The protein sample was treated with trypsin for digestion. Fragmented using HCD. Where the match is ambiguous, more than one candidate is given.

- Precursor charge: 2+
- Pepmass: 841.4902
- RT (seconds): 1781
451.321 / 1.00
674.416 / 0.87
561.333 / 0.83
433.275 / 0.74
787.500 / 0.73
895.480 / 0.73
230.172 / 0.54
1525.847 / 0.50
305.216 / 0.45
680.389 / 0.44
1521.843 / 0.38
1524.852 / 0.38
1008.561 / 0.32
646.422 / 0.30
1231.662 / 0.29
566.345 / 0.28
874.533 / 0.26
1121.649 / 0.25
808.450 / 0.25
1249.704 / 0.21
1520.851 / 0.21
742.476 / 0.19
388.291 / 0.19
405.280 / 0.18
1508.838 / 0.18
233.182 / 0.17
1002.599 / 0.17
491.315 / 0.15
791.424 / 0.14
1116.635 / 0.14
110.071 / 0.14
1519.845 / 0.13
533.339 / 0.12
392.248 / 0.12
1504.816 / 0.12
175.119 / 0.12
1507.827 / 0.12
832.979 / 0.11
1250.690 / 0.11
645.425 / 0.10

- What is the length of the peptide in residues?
  It contains 9 residues.

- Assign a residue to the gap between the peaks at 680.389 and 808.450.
  Observed difference: 128.061. Matching residue: glutamine (Q). Residue mass: 128.059.

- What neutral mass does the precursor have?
  1680.966 Da, where the mass equals 2 times (m/z − 1.00728).

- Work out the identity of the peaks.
  451.321,y1
674.416,b3
561.333,b2
433.275,b1
787.500,b4
895.480,y5
305.216,tag ion
680.389,y3
1008.561,y6
646.422,a3
1231.662,b8
566.345,y2
874.533,b5
1121.649,y7
808.450,y4
1249.704,y8
405.280,a1
1002.599,b6
791.424,y4-17
1116.635,b7
533.339,a2
832.979,prec-17^2

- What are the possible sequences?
  [TMTpro]-QQLLSQNDK[TMTpro]
Reliability: 99%

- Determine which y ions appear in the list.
  y1, y2, y3, y4, y5, y6, y7 and y8.

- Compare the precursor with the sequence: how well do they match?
  Using the theoretical m/z of 841.4901, one obtains an error of +0.2 ppm.

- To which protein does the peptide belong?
  CDK5 regulatory subunit-associated protein 2 (CDK5RAP2, Q96SN8), residues 1544 to 1552.

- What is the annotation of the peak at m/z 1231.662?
  m/z 1231.662 is labelled b8, which refers to the first 8 residues (QQLLSQND), charge 1+.